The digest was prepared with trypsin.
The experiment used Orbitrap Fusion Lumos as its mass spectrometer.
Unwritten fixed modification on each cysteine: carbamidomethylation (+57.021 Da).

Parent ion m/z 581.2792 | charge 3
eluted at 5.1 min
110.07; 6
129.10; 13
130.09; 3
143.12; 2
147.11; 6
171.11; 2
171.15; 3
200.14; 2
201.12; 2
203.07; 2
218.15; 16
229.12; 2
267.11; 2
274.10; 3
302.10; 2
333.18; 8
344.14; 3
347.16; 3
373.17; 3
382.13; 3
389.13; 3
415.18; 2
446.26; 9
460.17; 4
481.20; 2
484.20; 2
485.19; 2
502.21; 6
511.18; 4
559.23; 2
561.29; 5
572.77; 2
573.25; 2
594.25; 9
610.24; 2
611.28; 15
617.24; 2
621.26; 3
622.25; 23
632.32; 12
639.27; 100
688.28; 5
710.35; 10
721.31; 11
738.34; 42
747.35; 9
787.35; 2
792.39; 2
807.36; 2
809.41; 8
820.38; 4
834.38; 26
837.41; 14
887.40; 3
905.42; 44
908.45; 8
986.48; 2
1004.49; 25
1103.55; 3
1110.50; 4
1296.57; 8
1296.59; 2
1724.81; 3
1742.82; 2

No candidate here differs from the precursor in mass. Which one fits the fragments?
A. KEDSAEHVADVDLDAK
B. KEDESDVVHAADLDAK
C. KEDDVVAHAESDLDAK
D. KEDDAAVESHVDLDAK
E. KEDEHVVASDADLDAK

E; KEDEHVVASDADLDAK.

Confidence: almost certain
Peaks accounted for: immonium H (110.07), y1-H2O (129.10), y1-NH3 (130.09), int VA-CO (143.12), y1 (147.11), int VA (171.11), y2-H2O (200.14), y2-NH3 (201.12), int SD (203.07), y2 (218.15), int DL (229.12), int EH (267.11), int ASD (274.10), int DAD (302.10), y3 (333.18), int DLD (344.14), b3 (373.17), int DEH (382.13), int SDAD (389.13), int DADL (415.18), y4 (446.26), int DEHV (481.20), b4-NH3 (485.19), b4 (502.21), int EDEH (511.18), y5 (561.29), a5 (611.28), b5-H2O (621.26), b5-NH3 (622.25), y6 (632.32), b5 (639.27), a6 (710.35), b6-NH3 (721.31), b6 (738.34), y7 (747.35), a7 (809.41), b7-NH3 (820.38), y8 (834.38), b7 (837.41), y9-H2O (887.40), y9 (905.42), b8 (908.45), y10-H2O (986.48), y10 (1004.49), y11 (1103.55), b10 (1110.50), b12 (1296.57)